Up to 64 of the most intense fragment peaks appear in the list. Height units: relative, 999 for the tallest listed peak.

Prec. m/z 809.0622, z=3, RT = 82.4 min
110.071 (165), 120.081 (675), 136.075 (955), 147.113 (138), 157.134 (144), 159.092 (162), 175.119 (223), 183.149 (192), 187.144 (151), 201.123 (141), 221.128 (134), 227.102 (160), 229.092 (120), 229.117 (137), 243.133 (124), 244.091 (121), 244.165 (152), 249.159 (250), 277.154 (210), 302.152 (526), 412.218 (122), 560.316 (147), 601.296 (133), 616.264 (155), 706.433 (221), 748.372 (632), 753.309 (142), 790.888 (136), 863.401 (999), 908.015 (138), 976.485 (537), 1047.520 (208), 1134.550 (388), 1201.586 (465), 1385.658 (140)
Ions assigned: [(175.119, "y1"), (560.316, "y5"), (748.372, "y7"), (863.401, "y8"), (976.485, "y9"), (1047.520, "y10"), (1134.550, "y11"), (277.154, "b2"), (249.159, "a2"), (201.123, "internal IS"), (227.102, "internal PE"), (229.117, "internal ID"), (616.264, "internal PEEM(ox)I"), (136.075, "Imm-Y")]
Peptide matches: {"IYPEEM(ox)IQTGISAIDGMNSIAR": "90%"}
Modified residues: oxidation on M6
Precursor error: -0.7 ppm
Backbone bonds with an ion: 8 of 21
From protein: V-type proton ATPase subunit B, brain isoform (Atp6v1b2, P62814)
Location: 164-185
Taxon: Mus musculus
Residues whose order the peaks leave open: I1-Y2, P3-I11, G16-M17, N18-A21

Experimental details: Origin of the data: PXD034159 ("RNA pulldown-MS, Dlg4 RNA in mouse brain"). Species sampled: Mus musculus. Sample details: material: brain lysate; extract: RNA pulldown eluate (biotin elution). Proteins were proteolysed with trypsin. Acquisition was done on Q Exactive HF.